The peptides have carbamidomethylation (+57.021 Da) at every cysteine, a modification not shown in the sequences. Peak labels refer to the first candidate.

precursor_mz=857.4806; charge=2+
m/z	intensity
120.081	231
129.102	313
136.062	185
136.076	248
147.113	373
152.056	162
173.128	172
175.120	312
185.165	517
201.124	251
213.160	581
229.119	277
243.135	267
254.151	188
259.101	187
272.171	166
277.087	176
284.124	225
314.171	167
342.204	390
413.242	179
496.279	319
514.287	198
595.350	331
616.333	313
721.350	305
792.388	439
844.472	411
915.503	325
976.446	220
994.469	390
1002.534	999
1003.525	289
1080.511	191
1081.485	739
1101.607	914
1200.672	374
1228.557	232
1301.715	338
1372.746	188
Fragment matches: y10 = 1002.534 | y11 = 1101.607 | b2 = 213.160 | a2 = 185.165 | y8 = 844.472 | b3 = 342.204 | y12 = 1200.672 | y1 = 147.113 | y13 = 1301.715 | b6-H2O = 595.350 | y9 = 915.503 | b5-H2O = 496.279 | y1-H2O = 129.102 | internal LE = 243.135 | internal TV = 201.124 | b5 = 514.287 | y14 = 1372.746 | b4 = 413.242 | internal TV-CO = 173.128 | internal LEA = 314.171
Candidates:
* VLEATVVSAGAGLRNEK, probability 0.99
Modified residues: none
Molecular formula: C73H128N22O25
Precursor error: +2.7 ppm
Bonds covered: 9 of 16
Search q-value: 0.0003
Protein match: 10 kDa heat shock protein, mitochondrial (CELE_Y22D7AL.10, Q965Q1)
Position in protein: 48-64
Taxon: Caenorhabditis elegans
Neutral mass: 1712.947 Da

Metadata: The study covers Caenorhabditis elegans and Homo sapiens. The proteins underwent trypsin digestion. The peptide ions were fragmented by HCD; the mass spectrometer was Q Exactive HF.